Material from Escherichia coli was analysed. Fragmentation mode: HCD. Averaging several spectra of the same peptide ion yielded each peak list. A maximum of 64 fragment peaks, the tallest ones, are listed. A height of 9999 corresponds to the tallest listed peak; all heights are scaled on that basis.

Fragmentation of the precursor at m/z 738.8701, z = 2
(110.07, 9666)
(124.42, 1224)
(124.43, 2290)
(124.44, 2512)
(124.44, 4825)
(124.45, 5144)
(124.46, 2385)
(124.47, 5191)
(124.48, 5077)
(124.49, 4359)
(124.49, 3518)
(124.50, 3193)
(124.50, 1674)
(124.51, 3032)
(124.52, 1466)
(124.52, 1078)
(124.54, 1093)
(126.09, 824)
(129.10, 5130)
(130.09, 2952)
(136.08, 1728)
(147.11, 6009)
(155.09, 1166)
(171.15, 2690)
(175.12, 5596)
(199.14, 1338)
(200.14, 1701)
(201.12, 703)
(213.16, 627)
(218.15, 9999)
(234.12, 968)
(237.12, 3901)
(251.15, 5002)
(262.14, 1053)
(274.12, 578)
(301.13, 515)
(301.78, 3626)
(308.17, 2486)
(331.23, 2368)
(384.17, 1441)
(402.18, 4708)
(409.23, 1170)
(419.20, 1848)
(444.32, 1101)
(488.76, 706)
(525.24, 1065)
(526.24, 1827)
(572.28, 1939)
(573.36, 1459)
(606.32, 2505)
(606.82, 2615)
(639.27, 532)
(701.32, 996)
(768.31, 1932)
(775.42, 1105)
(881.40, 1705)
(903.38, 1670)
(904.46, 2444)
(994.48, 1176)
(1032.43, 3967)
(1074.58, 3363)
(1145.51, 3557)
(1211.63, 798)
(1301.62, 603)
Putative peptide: TYHK[+43.0058]ESDELIAK (99%)
Modifications: carbamylation on K4
Matched intensity: 36%
Cleavages seen: 9 of 11
Source protein: Triosephosphate isomerase (tpiA, P0A858)
Location: 100-111
Taxon: Escherichia coli
Fragment matches: {"218.15": "y2", "110.07": "imm. H", "147.11": "y1", "129.10": "y1-18", "402.18": "b3", "237.12": "a2", "130.09": "y1-17", "606.82": "y10^2+", "904.46": "y8", "331.23": "y3", "136.08": "imm. Y", "200.14": "y2-18", "573.36": "y5", "384.17": "b3-18", "775.42": "y7", "444.32": "y4", "525.24": "internal-HK[+43.0058]ES", "201.12": "y2-17"}